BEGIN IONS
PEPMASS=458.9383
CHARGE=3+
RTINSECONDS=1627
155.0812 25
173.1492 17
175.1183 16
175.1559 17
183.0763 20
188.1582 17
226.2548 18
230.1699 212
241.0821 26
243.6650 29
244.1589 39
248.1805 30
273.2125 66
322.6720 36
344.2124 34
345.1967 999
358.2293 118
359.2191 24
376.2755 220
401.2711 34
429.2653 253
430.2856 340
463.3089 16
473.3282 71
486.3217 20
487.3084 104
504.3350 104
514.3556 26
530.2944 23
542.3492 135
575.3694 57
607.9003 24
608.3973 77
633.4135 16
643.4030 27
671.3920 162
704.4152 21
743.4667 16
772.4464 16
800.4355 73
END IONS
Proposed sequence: (tmt)-QALEEAQK(tmt)
Conf.: 99%
Elemental formula: C54[13C]8H105N13[15N]2O19
Theoretical neutral mass: 1373.7920 Da
Mass error: +0.8 ppm
Intensity explained: 44%
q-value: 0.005
Precursor neutral mass: 1373.793 Da
Order not shown by the fragments: none
Fragment assignments: y1 +K(tmt) 376.2755 | y2 +Q 504.3350 | y3 +A 575.3694 | y4 +E 704.4152 | b1 +(tmt)-Q 358.2293 | b2 +A 429.2653 | b3 +L 542.3492 | b4 +E 671.3920 | b5 +E 800.4355 | y2-H2O 486.3217 | y2-NH3 487.3084 | y2-NH3 2+ 244.1589 | a2 401.2711 | a3 514.3556 | cleaved tag 230.1699

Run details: Species: Homo sapiens. Peptides were produced with trypsin as the protease. Mass spectrometer: Orbitrap Fusion. Fragmentation method: HCD.